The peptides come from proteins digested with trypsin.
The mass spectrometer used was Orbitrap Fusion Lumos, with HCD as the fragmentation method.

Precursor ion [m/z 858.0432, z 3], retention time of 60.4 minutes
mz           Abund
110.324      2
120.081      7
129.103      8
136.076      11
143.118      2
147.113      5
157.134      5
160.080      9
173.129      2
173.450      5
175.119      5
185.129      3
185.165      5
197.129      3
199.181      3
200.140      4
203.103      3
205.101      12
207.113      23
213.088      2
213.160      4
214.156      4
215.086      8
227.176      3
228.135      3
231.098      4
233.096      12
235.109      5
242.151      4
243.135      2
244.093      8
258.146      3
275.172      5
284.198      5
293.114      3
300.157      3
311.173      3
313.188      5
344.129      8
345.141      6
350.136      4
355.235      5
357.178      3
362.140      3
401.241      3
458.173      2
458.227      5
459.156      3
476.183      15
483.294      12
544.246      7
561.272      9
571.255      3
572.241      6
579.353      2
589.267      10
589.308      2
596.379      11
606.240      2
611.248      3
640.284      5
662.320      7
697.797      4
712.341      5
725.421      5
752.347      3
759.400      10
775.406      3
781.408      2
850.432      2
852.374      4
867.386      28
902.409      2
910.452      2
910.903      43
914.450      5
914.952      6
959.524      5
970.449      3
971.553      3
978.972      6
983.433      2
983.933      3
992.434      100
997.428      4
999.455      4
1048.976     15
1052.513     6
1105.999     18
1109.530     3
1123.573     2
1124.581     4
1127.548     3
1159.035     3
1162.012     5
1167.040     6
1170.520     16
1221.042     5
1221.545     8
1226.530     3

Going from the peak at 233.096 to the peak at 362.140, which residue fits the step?
The two peaks differ by 129.044; this matches glutamate (E), residue mass 129.043.

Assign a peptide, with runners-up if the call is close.
MTENIYSPLEDRYESGMSYMR
Estimated confidence: very strong
Runners-up: none

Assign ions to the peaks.
136.076 [immonium Y]; 175.119 [y1]; 200.140 [int NI-CO]; 203.103 [int TE-CO]; 205.101 [a2]; 213.088 [int TE-H2O]; 215.086 [b2-H2O]; 228.135 [int NI]; 231.098 [int TE]; 233.096 [b2]; 243.135 [int LE]; 244.093 [int EN]; 293.114 [int YE]; 344.129 [b3-H2O]; 345.141 [int TEN]; 357.178 [int ENI]; 362.140 [b3]; 458.173 [b4-H2O]; 458.227 [int TENI]; 459.156 [b4-NH3]; 476.183 [b4]; 561.272 [a5]; 571.255 [b5-H2O]; 572.241 [b5-NH3]; 589.267 [b5]; 640.284 [y10^2]; 697.797 [y11^2]; 852.374 [prec-NH3^3]; 867.386 [y14^2]; 910.903 [y15^2]; 983.433 [y16-H2O^2]; 983.933 [y16-H2O^2+i]; 992.434 [y16^2]; 1048.976 [y17^2]; 1105.999 [y18^2]; 1162.012 [y19-NH3^2]; 1170.520 [y19^2]; 1221.042 [y20^2]; 1221.545 [y20^2+i]

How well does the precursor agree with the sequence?
With a calculated m/z of 858.0433, the error comes to -0.1 ppm.